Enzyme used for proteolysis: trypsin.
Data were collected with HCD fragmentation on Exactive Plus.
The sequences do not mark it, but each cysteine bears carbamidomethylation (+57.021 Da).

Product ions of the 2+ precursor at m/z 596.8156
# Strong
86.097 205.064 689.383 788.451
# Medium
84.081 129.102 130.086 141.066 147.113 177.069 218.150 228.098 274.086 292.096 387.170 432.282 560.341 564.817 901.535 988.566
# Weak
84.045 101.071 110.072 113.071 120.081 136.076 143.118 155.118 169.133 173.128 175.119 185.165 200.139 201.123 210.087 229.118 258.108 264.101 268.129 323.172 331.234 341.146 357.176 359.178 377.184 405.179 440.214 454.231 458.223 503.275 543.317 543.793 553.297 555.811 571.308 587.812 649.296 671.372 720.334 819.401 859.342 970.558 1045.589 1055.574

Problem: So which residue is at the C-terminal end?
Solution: K, that is, lysine.

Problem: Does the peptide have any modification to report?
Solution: Yes, this peptide has oxidation on M1.

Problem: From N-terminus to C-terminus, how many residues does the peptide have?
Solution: Peptide length = 11 residues.

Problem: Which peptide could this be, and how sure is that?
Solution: M[Oxidation]GSIVEQTIAK
Assignment confidence: secure

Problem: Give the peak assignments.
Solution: 147.113 y1 | 218.150 y2 | 331.234 y3 | 432.282 y4 | 560.341 y5 | 689.383 y6 | 788.451 y7 | 901.535 y8 | 988.566 y9 | 1045.589 y10 | 205.064 b2 | 292.096 b3 | 405.179 b4 | 129.102 y1-H2O | 130.086 y1-NH3 | 200.139 y2-H2O | 201.123 y2-NH3 | 543.317 y5-NH3 | 671.372 y6-H2O | 970.558 y9-H2O | 141.066 b2-CH4SO | 228.098 b3-CH4SO | 274.086 b3-H2O | 387.170 b4-H2O | 177.069 a2 | 264.101 a3 | 377.184 a4 | 564.817 precursor-CH4SO++ | 587.812 precursor-H2O++ | 229.118 int. VE | 258.108 int. EQ | 357.176 int. VEQ | 458.223 int. VEQT | 84.045 imm. E-H2O | 84.081 imm. K-NH3 | 86.097 imm. L/I | 101.071 imm. Q
Looks chimeric with: M[Oxidation]AHALM[Oxidation]DGLVAGGCEVK (3+), giving 649.296 y6 | 720.334 y7 | 819.401 y8 | 859.342 b8